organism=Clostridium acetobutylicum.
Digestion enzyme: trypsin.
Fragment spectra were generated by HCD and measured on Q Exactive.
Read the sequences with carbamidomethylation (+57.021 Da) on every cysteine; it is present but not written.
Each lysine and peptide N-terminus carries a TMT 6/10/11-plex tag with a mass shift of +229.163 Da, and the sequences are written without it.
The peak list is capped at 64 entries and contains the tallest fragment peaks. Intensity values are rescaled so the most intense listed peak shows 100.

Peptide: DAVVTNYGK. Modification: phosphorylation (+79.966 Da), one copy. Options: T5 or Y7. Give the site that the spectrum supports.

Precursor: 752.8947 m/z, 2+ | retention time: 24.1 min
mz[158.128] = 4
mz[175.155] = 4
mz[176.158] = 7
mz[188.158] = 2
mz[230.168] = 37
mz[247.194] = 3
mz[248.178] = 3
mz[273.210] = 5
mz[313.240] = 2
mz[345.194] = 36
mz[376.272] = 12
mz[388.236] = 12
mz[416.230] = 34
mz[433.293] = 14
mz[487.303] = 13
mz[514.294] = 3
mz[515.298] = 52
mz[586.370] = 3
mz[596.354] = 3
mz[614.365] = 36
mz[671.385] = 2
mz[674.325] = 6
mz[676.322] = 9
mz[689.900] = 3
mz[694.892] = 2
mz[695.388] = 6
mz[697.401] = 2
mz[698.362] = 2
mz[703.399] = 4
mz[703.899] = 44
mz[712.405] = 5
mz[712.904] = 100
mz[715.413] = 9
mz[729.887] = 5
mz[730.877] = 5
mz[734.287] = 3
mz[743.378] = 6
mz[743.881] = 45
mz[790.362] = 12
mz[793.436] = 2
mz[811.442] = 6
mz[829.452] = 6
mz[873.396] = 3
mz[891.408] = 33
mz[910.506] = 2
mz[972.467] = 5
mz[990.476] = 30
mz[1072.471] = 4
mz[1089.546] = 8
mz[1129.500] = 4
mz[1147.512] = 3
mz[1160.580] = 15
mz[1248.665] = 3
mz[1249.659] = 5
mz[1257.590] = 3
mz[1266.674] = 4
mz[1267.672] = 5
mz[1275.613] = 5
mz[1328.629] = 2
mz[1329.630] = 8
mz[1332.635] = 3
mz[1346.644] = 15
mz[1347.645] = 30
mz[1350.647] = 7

Y7, not T5, is consistent with y3 at 676.322, b5 at 715.413 and y4 at 790.362. site: Y7 | peptide: DAVVTNY[Phospho]GK.

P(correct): 99%
Fragment matches: 230.168 (tag ion) | 345.194 (b1) | 376.272 (y1) | 388.236 (a2) | 416.230 (b2) | 433.293 (y2) | 487.303 (a3) | 515.298 (b3) | 586.370 (a4) | 596.354 (b4-H2O) | 614.365 (b4) | 676.322 (y3) | 697.401 (b5-H2O) | 703.899 (precursor-H3PO4(2+)) | 715.413 (b5) | 743.881 (precursor-H2O(2+)) | 790.362 (y4) | 811.442 (b6-H2O) | 829.452 (b6) | 873.396 (y5-H2O) | 891.408 (y5) | 972.467 (y6-H2O) | 990.476 (y6) | 1072.471 (b7) | 1089.546 (y7) | 1129.500 (b8) | 1160.580 (y8)